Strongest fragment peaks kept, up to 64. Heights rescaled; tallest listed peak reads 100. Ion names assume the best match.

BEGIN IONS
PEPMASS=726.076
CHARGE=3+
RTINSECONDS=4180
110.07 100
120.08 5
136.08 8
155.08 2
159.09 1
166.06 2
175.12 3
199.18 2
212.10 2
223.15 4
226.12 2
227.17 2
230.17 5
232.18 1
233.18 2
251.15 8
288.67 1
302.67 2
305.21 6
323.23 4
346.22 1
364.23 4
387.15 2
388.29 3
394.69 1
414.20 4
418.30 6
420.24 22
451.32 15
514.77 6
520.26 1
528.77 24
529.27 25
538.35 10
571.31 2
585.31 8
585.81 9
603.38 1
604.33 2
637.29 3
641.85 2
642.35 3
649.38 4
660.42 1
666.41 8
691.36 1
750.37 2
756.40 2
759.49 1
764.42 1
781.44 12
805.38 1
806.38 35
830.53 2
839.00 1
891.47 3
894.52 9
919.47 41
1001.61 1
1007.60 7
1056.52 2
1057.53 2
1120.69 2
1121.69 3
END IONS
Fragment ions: y1+ 451.32, y2+ 538.35, y3+ 666.41, y4+ 781.44, y5+ 894.52, y6+ 1007.60, y7+ 1120.69, b1+ 420.24, b3+ 604.33, b4+ 691.36, b5+ 806.38, b6+ 919.47, b7+ 1056.52, b7++ 528.77, b8++ 585.31, b9++ 641.85, y3-NH3+ 649.38, y4-NH3+ 764.42, a6+ 891.47, int. LL-CO 199.18, int. LH-CO 223.15, int. LL 227.17, int. LH 251.15, int. LHL 364.23, int. PSSD 387.15, int. PSSDLH 637.29, Imm-H 110.07, whole tag 305.21, b7++ isotope 529.27, b8++ isotope 585.81, b7+ isotope 1057.53, y7+ isotope 1121.69
Candidate sequences:
- [+304.2071]-DPSSDLHLLLDQSK[+304.2071]	almost certain
Modifications: a TMTpro tag on the N-terminus and a TMTpro tag on K14 | Formula: C83[13C]14H160N20[15N]4O31 | Theoretical neutral mass: 2175.2032 Da | Bonds covered: 12 of 13 | From protein: E3 SUMO-protein ligase ZNF451 (ZNF451, Q9Y4E5) | Location: 410-423 | Order not fixed by the main ion series: P2-S3

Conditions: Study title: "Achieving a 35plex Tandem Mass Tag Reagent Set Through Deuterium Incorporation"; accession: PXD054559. The sample derives from Homo sapiens. Experimental condition: material: cells. The proteins had been digested by trypsin. The peptide ions were fragmented by HCD.